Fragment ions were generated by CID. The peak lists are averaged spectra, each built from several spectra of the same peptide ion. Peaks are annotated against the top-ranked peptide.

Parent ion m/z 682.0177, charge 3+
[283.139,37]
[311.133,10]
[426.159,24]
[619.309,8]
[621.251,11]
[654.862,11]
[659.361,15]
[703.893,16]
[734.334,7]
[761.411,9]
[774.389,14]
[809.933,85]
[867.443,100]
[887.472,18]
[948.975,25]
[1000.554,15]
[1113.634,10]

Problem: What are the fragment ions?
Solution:
  659.361 y6
  774.389 y7
  887.472 y8
  1000.554 y9
  1113.634 y10
  703.893 y13++
  761.411 y14++
  809.933 y15++
  867.443 y16++
  948.975 y17++
  311.133 b2
  426.159 b3
  283.139 a2
  619.309 int. PDVGHI

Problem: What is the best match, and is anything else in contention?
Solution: FYDPDVGHILLDGVDIQK 99%

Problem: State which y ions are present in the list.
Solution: y6, y7, y8, y9, y10, y13, y14, y15, y16 and y17.

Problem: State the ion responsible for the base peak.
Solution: m/z 867.443 = y16++; the last 16 residues (DPDVGHILLDGVDIQK), charge 2+.

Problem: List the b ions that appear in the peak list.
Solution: b2 and b3.

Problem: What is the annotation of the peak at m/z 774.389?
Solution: The peak at m/z 774.389 is y7: the last 7 residues (DGVDIQK), charge 1+.